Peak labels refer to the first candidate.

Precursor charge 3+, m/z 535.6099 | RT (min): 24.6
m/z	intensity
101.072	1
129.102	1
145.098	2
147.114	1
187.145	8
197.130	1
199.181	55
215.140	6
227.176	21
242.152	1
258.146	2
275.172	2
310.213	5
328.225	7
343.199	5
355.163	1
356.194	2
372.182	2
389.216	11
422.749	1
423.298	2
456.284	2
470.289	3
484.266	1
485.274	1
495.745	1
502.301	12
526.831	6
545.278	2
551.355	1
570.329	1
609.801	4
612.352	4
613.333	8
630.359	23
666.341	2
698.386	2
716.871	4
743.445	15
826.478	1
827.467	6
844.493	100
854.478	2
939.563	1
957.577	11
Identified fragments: 495.745 y9++, 545.278 y10++ +V, 609.801 y11++ +E, 666.341 y12++ +L, 716.871 y13++ +T, 145.098 a2
Plausible peptides: {"TATLEVAAMADEARR": "90%"}
Mods: none
Elemental formula: C65H113N21O24S
Matched intensity: 4%
Backbone bonds with an ion: 5 of 14
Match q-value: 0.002
Protein's organism: Nitratidesulfovibrio vulgaris
Residues whose order the peaks leave open: T1-A2, A7-R15
Apparently also in the isolation window: IITIQLNQK, charge 2, m/z 535.84; its peaks: 147.114 y1, 227.176 b2, 275.172 y2, 328.225 b3, 389.216 y3, 502.301 y4, 630.359 y5, 743.445 y6, 844.493 y7, 957.577 y8

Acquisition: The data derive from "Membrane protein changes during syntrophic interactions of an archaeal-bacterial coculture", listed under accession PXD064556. Species in the dataset: Nitratidesulfovibrio vulgaris str. Hildenborough and Methanococcus maripaludis S2. Experimental condition: material: whole cells; medium: CCMA medium, anaerobic, 37 °C; time: stationary phase. Proteins were cut into peptides with trypsin. How were the spectra acquired? On Orbitrap Exploris 480, using HCD.